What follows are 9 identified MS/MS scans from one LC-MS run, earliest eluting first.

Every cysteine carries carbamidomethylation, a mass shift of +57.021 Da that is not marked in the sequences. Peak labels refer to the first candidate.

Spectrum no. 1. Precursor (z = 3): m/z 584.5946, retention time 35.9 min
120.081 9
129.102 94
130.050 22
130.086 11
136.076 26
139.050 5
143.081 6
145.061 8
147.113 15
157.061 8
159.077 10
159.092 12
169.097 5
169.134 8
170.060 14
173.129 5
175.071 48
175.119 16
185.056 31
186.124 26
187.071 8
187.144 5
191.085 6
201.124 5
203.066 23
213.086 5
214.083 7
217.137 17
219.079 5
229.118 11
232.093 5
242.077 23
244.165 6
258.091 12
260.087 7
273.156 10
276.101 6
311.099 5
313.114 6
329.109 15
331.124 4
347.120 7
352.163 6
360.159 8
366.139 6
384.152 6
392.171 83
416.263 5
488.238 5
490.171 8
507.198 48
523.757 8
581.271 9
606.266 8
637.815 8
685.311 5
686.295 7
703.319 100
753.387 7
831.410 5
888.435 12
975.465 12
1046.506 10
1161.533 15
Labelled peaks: 145.061 = internal SG; 159.077 = internal AS; 175.071 = a2; 175.119 = y1; 185.056 = b2-H2O; 186.124 = internal GK; 187.071 = internal DA; 191.085 = internal SM-CO; 201.124 = internal ID-CO; 203.066 = b2; 219.079 = internal SM; 229.118 = internal ID; 232.093 = a3; 242.077 = b3-H2O; 258.091 = internal GSM-H2O; 260.087 = b3; 273.156 = internal SGK; 276.101 = internal GSM; 329.109 = b4-H2O; 331.124 = internal DASG; 347.120 = b4; 352.163 = y6^2; 360.159 = internal MID; 392.171 = y3; 488.238 = y9^2; 490.171 = y4-NH3; 507.198 = y4; 523.757 = y10^2; 581.271 = y11^2; 606.266 = y5; 637.815 = y12^2; 686.295 = y6-NH3; 703.319 = y6; 831.410 = y7; 888.435 = y8; 975.465 = y9; 1046.506 = y10; 1161.533 = y11
Likeliest peptide: DSGSMIDASGKPVN[Deamidated]GCR
Assignment confidence: near certain
Matched intensity: 67%
Backbone bonds with an ion: 14 of 16
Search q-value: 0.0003
Protein: Uncharacterized protein (TDE_2779, Q73IZ8)
Species: Treponema denticola
Order taken from the database: D1-S2, G15-C16

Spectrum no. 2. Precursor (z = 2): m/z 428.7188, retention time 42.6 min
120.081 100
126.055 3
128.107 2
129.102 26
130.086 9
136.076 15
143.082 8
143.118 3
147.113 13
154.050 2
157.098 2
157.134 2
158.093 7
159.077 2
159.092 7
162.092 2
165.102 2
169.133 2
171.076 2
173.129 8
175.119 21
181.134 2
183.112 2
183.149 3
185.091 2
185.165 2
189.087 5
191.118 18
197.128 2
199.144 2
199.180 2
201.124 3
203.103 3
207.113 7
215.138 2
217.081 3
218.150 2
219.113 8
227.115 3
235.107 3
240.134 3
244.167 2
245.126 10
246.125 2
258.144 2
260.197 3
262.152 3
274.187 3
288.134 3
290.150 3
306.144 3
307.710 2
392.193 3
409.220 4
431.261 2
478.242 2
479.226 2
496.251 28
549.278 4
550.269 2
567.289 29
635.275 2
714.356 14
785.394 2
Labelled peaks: 120.081 = imm. F; 143.082 = b2; 158.093 = y1-NH3; 159.077 = internal AS; 175.119 = y1; 191.118 = internal AF-CO; 207.113 = internal SF-CO; 219.113 = internal AF; 235.107 = internal SF; 245.126 = y2-NH3; 262.152 = y2; 288.134 = internal FAS-H2O; 290.150 = b3; 306.144 = internal FAS; 392.193 = y3-NH3; 409.220 = y3; 478.242 = y4-H2O; 479.226 = y4-NH3; 496.251 = y4; 549.278 = y5-H2O; 567.289 = y5; 714.356 = y6; 785.394 = y7
Likeliest peptide: AAFASFSR
Assignment confidence: near certain
Matched intensity: 64%
Backbone bonds with an ion: 7 of 7
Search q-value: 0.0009
Protein: Cytoplasmic filament protein A (cfpA, Q73PF7)
Species: Treponema denticola
Order taken from the database: none

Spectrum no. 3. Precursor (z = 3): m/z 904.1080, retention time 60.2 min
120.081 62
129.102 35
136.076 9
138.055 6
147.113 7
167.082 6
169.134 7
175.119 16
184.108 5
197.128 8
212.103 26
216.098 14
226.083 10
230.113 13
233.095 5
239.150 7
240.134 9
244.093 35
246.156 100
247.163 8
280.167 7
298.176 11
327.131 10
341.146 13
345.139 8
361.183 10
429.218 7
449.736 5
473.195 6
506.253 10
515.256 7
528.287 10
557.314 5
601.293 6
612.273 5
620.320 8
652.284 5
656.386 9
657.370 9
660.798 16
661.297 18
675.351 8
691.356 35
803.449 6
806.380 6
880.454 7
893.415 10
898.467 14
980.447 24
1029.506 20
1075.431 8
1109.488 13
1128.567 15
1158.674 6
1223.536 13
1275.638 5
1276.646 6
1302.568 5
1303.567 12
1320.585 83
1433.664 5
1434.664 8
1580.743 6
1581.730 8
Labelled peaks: 120.081 = imm. F; 169.134 = internal PV-CO; 175.119 = y1; 184.108 = internal PN-CO; 197.128 = internal PV; 212.103 = internal PN; 216.098 = a2; 226.083 = b2-H2O; 230.113 = internal TQ; 233.095 = internal TM; 244.093 = b2; 246.156 = y2; 280.167 = internal PVT-H2O; 298.176 = internal PVT; 327.131 = b3-H2O; 341.146 = internal PNE; 345.139 = b3; 361.183 = y3; 429.218 = internal PVTM; 449.736 = b8^2; 473.195 = b4; 506.253 = b9-H2O^2; 515.256 = b9^2; 528.287 = internal PVTMV; 601.293 = b5; 612.273 = y11^2; 620.320 = y5; 652.284 = y12-NH3^2; 660.798 = y12^2; 661.297 = y12^2 13C; 675.351 = internal PVTMVF; 691.356 = y6; 806.380 = y7; 880.454 = b8-H2O; 893.415 = y8; 898.467 = b8; 980.447 = y9; 1029.506 = b9; 1109.488 = y10; 1128.567 = b10; 1223.536 = y11; 1275.638 = b11; 1276.646 = b11 13C; 1302.568 = y12-H2O; 1303.567 = y12-NH3; 1320.585 = y12; 1433.664 = y13; 1434.664 = y13 13C; 1580.743 = y14
Likeliest peptide: NETQKPVTMVFLPNESSDAMKDAR as its M+2 isotope
Assignment confidence: near certain
Matched intensity: 85%
Backbone bonds with an ion: 19 of 23
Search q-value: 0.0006
Protein: Lipoprotein, putative (TDE_1356, Q73N00)
Species: Treponema denticola
Order taken from the database: N1-E2, P6-T8, M20-K21

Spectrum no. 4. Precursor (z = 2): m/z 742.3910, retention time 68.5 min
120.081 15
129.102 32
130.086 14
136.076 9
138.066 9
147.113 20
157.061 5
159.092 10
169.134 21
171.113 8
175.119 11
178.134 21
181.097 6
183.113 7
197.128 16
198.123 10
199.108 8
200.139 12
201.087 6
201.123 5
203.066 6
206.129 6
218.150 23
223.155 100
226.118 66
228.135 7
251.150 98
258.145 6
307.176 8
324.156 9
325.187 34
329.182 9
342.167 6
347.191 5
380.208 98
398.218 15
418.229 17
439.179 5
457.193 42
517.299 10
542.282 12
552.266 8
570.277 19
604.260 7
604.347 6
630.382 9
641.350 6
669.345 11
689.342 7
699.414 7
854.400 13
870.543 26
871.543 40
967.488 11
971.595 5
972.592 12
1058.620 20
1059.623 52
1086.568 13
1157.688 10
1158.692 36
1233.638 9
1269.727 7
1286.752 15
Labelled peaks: 120.081 = imm. F; 129.102 = y1-H2O; 130.086 = y1-NH3; 147.113 = y1; 171.113 = internal VA; 181.097 = internal PT-H2O; 199.108 = internal PT; 200.139 = y2-H2O; 201.087 = internal AE; 201.123 = y2-NH3; 218.150 = y2; 223.155 = a2; 251.150 = b2; 324.156 = internal PTE[Methyl]-H2O; 329.182 = y3-H2O; 342.167 = internal PTE[Methyl]; 347.191 = y3; 380.208 = b3-H2O; 398.218 = b3; 418.229 = y4; 457.193 = internal PTE[Methyl]D; 517.299 = y5; 570.277 = internal PTE[Methyl]DL; 630.382 = y6; 669.345 = b12^2; 854.400 = b7; 967.488 = b8; 1086.568 = y10; 1233.638 = y11
Likeliest peptide: HLFPTE[Methyl]DLVAEAK
Assignment confidence: very likely
Matched intensity: 55%
Backbone bonds with an ion: 8 of 12
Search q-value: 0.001
Protein: Ornithine carbamoyltransferase, catabolic (arcB, Q73P70)
Species: Treponema denticola
Order taken from the database: H1-L2, P4-D7

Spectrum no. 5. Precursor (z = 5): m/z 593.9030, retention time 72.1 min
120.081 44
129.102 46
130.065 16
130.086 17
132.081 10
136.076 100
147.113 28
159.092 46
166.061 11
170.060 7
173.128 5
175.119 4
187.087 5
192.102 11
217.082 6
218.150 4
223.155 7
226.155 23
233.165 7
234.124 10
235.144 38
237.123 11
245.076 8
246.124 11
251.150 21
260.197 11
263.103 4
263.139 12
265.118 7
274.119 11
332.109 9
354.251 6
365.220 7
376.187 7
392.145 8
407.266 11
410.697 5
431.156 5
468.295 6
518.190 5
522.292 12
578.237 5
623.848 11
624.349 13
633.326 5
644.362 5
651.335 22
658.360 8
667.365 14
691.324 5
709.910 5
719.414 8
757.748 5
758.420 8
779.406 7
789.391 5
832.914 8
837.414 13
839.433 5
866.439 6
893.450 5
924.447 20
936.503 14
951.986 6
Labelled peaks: 120.081 = imm. F; 129.102 = y1-H2O; 130.086 = y1-NH3; 136.076 = imm. Y; 147.113 = y1; 159.092 = imm. W; 217.082 = internal TD; 226.155 = internal PK; 235.144 = a2; 237.123 = internal YT-CO; 245.076 = internal ED; 246.124 = internal SW-CO; 260.197 = y2; 263.103 = internal DF; 263.139 = b2; 265.118 = internal YT; 274.119 = internal SW; 332.109 = internal TDD; 354.251 = internal PKK; 376.187 = internal DFI; 392.145 = internal EDF; 407.266 = y3; 410.697 = y6-NH3^2; 431.156 = internal WED; 468.295 = internal PKKN; 518.190 = internal SWED; 522.292 = y4; 633.326 = y5-H2O; 651.335 = y5; 837.414 = y6; 924.447 = y7; 951.986 = y16^2
Likeliest peptide: VYTDDPKKNPEARPIDSISWEDFIK as its M+2 isotope
Assignment confidence: very likely
Matched intensity: 68%
Backbone bonds with an ion: 9 of 24
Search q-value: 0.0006
Protein: Uridylate kinase (TDE_2085, Q73KY2)
Species: Treponema denticola
Order taken from the database: V1-Y2, T3-N9, P10-I18

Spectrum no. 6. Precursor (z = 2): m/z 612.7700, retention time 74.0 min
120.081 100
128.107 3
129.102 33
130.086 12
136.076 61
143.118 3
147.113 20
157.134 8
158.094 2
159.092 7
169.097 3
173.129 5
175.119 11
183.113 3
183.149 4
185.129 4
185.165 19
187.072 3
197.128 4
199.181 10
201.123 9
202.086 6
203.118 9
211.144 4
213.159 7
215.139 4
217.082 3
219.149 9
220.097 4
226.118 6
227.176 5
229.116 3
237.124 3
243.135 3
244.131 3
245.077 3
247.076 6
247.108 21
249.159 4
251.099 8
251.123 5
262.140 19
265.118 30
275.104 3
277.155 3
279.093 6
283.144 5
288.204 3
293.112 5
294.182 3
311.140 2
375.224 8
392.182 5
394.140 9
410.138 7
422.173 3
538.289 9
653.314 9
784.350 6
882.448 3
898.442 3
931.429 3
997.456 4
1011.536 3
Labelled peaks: 120.081 = imm. F; 129.102 = y1-H2O; 130.086 = y1-NH3; 136.076 = imm. Y; 147.113 = y1; 201.123 = internal LD-CO; 229.116 = internal LD; 244.131 = y2-H2O; 247.076 = internal MD; 249.159 = internal YL-CO; 262.140 = y2; 265.118 = a2; 275.104 = b2-H2O; 277.155 = internal YL; 283.144 = internal YF-CO; 293.112 = b2; 311.140 = internal YF; 375.224 = y3; 392.182 = internal DYL; 410.138 = internal MDY; 422.173 = b3-H2O; 538.289 = y4; 653.314 = y5; 784.350 = y6; 931.429 = y7
Likeliest peptide: EYFMDYLDK as its M+1 isotope
Assignment confidence: near certain
Matched intensity: 62%
Backbone bonds with an ion: 7 of 8
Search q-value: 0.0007
Protein: Glycoside-hydrolase family GH114 TIM-barrel domain-containing protein (TDE_1609, Q73MA0)
Species: Treponema denticola
Order taken from the database: E1-Y2

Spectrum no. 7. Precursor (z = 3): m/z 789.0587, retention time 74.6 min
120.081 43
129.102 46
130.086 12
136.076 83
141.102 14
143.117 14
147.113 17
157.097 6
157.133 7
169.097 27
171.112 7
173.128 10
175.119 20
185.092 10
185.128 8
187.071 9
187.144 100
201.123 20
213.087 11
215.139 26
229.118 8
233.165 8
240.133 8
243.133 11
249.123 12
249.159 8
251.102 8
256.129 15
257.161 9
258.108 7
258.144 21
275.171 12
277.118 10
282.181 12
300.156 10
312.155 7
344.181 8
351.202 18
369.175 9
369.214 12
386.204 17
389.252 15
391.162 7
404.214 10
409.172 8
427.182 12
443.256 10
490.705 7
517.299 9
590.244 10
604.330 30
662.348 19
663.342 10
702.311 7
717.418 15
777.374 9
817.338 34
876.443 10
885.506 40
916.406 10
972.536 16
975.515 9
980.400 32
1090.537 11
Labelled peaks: 129.102 = y1-H2O; 130.086 = y1-NH3; 136.076 = imm. Y; 147.113 = y1; 256.129 = internal SPA; 257.161 = y2-H2O; 258.144 = y2-NH3; 275.171 = y2; 282.181 = internal PAI; 300.156 = internal IEG; 312.155 = internal PDV; 369.214 = internal LSPA; 386.204 = y3-H2O; 391.162 = b3; 404.214 = y3; 409.172 = b7^2; 427.182 = internal PDVD; 443.256 = y8^2; 490.705 = b8^2; 517.299 = y4; 590.244 = internal PDVDY; 604.330 = y5; 702.311 = b6; 717.418 = y6; 817.338 = b7; 885.506 = y8; 916.406 = b8-CH4SO; 972.536 = y9; 980.400 = b8
Likeliest peptide: M[Oxidation]DKPDVDYIEGLSPAISIEQK as its M+1 isotope
Assignment confidence: near certain
Matched intensity: 50%
Backbone bonds with an ion: 12 of 20
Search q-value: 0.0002
Protein: UvrABC system protein A (uvrA, Q73NZ0)
Species: Treponema denticola
Order taken from the database: M1-K3, P4-V6, I9-L12, P14-A15

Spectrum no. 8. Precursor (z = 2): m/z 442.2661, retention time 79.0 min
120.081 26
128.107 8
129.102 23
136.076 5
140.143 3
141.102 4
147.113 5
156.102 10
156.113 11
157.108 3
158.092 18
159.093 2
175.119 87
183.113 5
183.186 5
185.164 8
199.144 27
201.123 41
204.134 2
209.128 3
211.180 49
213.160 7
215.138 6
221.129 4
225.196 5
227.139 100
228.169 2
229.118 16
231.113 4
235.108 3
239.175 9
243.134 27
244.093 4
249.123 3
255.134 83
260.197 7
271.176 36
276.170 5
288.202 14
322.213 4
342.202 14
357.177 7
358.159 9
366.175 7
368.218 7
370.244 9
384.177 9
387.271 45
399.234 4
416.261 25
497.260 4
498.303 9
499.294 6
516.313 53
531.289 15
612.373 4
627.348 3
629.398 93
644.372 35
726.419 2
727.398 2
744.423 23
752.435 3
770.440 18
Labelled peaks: 157.108 = y1-H2O; 158.092 = y1-NH3; 175.119 = y1; 185.164 = internal VL-CO; 201.123 = internal DL-CO; 213.160 = internal VL; 215.138 = internal LE-CO; 227.139 = a2; 229.118 = internal DL; 243.134 = internal LE; 255.134 = b2; 271.176 = y2-NH3; 288.202 = y2; 342.202 = internal LEV; 358.159 = internal DLE; 368.218 = b3; 370.244 = y3-NH3; 387.271 = y3; 497.260 = b4; 498.303 = y4-H2O; 516.313 = y4; 612.373 = y5-NH3; 629.398 = y5; 726.419 = y6-H2O; 727.398 = y6-NH3; 744.423 = y6
Likeliest peptide: [Delta:H(2)C(2)]-IDLEVLR
Assignment confidence: very likely
Matched intensity: 66%
Backbone bonds with an ion: 6 of 6
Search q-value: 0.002
Protein: Probable cytosol aminopeptidase (pepA, Q73QZ3)
Species: Treponema denticola
Order taken from the database: none

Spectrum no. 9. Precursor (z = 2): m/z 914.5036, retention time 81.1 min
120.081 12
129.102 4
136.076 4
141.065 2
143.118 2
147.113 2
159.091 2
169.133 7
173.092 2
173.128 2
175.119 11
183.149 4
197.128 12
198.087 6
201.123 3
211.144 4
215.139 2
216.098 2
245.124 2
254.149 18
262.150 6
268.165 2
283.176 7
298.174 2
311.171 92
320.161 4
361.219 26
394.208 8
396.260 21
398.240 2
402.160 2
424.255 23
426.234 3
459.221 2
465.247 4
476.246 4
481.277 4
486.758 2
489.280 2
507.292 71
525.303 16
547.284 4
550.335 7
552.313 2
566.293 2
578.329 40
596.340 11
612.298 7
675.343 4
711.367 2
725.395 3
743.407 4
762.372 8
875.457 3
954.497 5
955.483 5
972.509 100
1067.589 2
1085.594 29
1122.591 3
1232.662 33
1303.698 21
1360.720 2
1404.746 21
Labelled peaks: 120.081 = imm. F; 169.133 = a2; 173.092 = internal TA; 173.128 = internal LS-CO; 175.119 = y1; 183.149 = internal LP-CO; 197.128 = b2; 198.087 = internal SQ-H2O; 201.123 = internal LS; 211.144 = internal LP; 215.139 = internal LT; 216.098 = internal SQ; 245.124 = y2-NH3; 254.149 = b3; 262.150 = y2; 283.176 = a4; 298.174 = internal PLS; 311.171 = b4; 320.161 = internal TAF; 361.219 = y3; 396.260 = a5; 402.160 = internal SQAD; 424.255 = b5; 426.234 = internal PLSQ; 459.221 = y4-NH3; 476.246 = y4; 486.758 = y9^2; 507.292 = b6-H2O; 525.303 = b6; 547.284 = y5; 578.329 = b7-H2O; 596.340 = b7; 612.298 = internal PLSQAD; 675.343 = y6; 725.395 = b8-H2O; 743.407 = b8; 762.372 = y7; 875.457 = y8; 954.497 = y9-H2O; 955.483 = y9-NH3; 972.509 = y9; 1067.589 = y10-H2O; 1085.594 = y10; 1232.662 = y11; 1303.698 = y12; 1404.746 = y13
Likeliest peptide: [Delta:H(2)C(2)]-LGGGLTAFLPLSQADVSR
Assignment confidence: very likely
Matched intensity: 92%
Backbone bonds with an ion: 16 of 17
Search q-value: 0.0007
Protein: Cytidylate kinase (cmk, Q73KY7)
Species: Treponema denticola
Order taken from the database: L1-G2

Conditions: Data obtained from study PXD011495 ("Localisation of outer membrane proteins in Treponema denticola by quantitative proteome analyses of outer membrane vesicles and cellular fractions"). Organism(s): Treponema denticola ATCC 35405. The sample: strain: ATCC 35405. Proteolysis was carried out with trypsin. Acquired on Q Exactive.